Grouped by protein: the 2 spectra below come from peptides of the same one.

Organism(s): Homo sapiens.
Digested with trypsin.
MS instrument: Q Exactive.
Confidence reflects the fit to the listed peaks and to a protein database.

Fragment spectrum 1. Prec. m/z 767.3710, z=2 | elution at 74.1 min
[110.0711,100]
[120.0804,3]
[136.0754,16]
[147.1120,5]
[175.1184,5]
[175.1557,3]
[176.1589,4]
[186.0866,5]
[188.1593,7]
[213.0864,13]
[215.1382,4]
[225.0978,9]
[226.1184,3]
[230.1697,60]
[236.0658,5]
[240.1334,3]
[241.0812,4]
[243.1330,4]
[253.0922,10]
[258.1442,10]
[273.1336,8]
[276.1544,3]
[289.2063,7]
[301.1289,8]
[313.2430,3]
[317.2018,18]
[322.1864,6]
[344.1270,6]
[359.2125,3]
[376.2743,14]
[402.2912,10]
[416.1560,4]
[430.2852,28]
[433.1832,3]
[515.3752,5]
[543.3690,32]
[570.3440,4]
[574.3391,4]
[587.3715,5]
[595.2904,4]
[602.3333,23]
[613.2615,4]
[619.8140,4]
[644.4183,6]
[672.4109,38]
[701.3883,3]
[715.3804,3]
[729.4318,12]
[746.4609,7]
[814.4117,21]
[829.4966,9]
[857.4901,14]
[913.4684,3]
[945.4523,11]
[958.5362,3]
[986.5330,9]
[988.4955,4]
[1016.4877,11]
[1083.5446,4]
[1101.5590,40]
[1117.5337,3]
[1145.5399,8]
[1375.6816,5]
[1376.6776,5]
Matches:
- [TMT6plex]-SLLEGQEDHYN	very strong, 99%
Peaks accounted for:
[110.0711,100] (Imm-H)
[120.0804,3] (?)
[136.0754,16] (Imm-Y)
[147.1120,5] (?)
[175.1184,5] (?)
[175.1557,3] (?)
[176.1589,4] (?)
[186.0866,5] (internal GQ)
[188.1593,7] (?)
[213.0864,13] (?)
[215.1382,4] (internal LE-CO)
[225.0978,9] (internal DH-CO)
[226.1184,3] (?)
[230.1697,60] (cleaved tag)
[236.0658,5] (?)
[240.1334,3] (?)
[241.0812,4] (?)
[243.1330,4] (internal LE)
[253.0922,10] (internal DH)
[258.1442,10] (?)
[273.1336,8] (internal HY-CO)
[276.1544,3] (?)
[289.2063,7] (a1)
[301.1289,8] (internal HY)
[313.2430,3] (?)
[317.2018,18] (b1)
[322.1864,6] (?)
[344.1270,6] (?)
[359.2125,3] (?)
[376.2743,14] (?)
[402.2912,10] (a2)
[416.1560,4] (y3-NH3)
[430.2852,28] (b2)
[433.1832,3] (y3)
[515.3752,5] (a3)
[543.3690,32] (b3)
[570.3440,4] (?)
[574.3391,4] (?)
[587.3715,5] (?)
[595.2904,4] (?)
[602.3333,23] (?)
[613.2615,4] (?)
[619.8140,4] (b9²⁺)
[644.4183,6] (a4)
[672.4109,38] (b4)
[701.3883,3] (?)
[715.3804,3] (?)
[729.4318,12] (b5)
[746.4609,7] (?)
[814.4117,21] (?)
[829.4966,9] (a6)
[857.4901,14] (b6)
[913.4684,3] (?)
[945.4523,11] (?)
[958.5362,3] (a7)
[986.5330,9] (b7)
[988.4955,4] (?)
[1016.4877,11] (?)
[1083.5446,4] (b8-H2O)
[1101.5590,40] (b8)
[1117.5337,3] (?)
[1145.5399,8] (?)
[1375.6816,5] (?)
[1376.6776,5] (?)

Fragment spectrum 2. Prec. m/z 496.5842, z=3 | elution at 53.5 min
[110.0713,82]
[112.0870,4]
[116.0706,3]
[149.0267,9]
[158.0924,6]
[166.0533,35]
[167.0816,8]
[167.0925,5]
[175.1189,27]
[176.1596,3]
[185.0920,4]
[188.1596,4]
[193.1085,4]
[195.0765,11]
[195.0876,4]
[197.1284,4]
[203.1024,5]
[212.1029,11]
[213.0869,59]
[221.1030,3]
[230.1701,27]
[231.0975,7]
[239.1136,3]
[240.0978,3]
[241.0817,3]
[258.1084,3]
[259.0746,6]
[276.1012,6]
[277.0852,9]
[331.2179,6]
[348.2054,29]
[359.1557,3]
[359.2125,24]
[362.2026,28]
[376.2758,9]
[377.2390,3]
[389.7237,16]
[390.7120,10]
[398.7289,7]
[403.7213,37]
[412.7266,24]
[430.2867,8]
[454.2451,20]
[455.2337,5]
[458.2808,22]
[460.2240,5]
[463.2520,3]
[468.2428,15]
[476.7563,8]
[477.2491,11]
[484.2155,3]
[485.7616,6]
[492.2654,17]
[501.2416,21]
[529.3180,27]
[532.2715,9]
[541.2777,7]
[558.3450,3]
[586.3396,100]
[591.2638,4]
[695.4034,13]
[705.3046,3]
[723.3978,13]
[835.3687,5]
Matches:
- [TMT6plex]-EVAGHTEQLQM[Oxidation]	very strong, 99%
Peaks accounted for:
[110.0713,82] (Imm-H)
[112.0870,4] (?)
[116.0706,3] (?)
[149.0267,9] (?)
[158.0924,6] (?)
[166.0533,35] (y1)
[167.0816,8] (?)
[167.0925,5] (internal GH-CO)
[175.1189,27] (?)
[176.1596,3] (?)
[185.0920,4] (?)
[188.1596,4] (?)
[193.1085,4] (?)
[195.0765,11] (?)
[195.0876,4] (internal GH)
[197.1284,4] (?)
[203.1024,5] (internal TE-CO)
[212.1029,11] (?)
[213.0869,59] (internal TE-H2O)
[221.1030,3] (internal HT-H2O)
[230.1701,27] (cleaved tag)
[231.0975,7] (internal TE)
[239.1136,3] (internal HT)
[240.0978,3] (internal EQ-H2O)
[241.0817,3] (?)
[258.1084,3] (internal EQ)
[259.0746,6] (?)
[276.1012,6] (y2-H2O)
[277.0852,9] (y2-NH3)
[331.2179,6] (a1)
[348.2054,29] (?)
[359.1557,3] (internal TEQ)
[359.2125,24] (b1)
[362.2026,28] (b5²⁺)
[376.2758,9] (?)
[377.2390,3] (?)
[389.7237,16] (?)
[390.7120,10] (?)
[398.7289,7] (?)
[403.7213,37] (b6-H2O²⁺)
[412.7266,24] (b6²⁺)
[430.2867,8] (a2)
[454.2451,20] (?)
[455.2337,5] (?)
[458.2808,22] (b2)
[460.2240,5] (?)
[463.2520,3] (?)
[468.2428,15] (b7-H2O²⁺)
[476.7563,8] (?)
[477.2491,11] (b7²⁺)
[484.2155,3] (?)
[485.7616,6] (?)
[492.2654,17] (?)
[501.2416,21] (?)
[529.3180,27] (b3)
[532.2715,9] (b8-H2O²⁺)
[541.2777,7] (b8²⁺)
[558.3450,3] (a4)
[586.3396,100] (b4)
[591.2638,4] (?)
[695.4034,13] (a5)
[705.3046,3] (?)
[723.3978,13] (b5)
[835.3687,5] (?)

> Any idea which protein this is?
Keratin, type I cytoskeletal 19 (KRT19, P08727).

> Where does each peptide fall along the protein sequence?
EVAGHTEQLQM (281-291), SLLEGQEDHYN (382-392).

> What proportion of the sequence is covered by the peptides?
Coverage = 22/400 residues = 6%.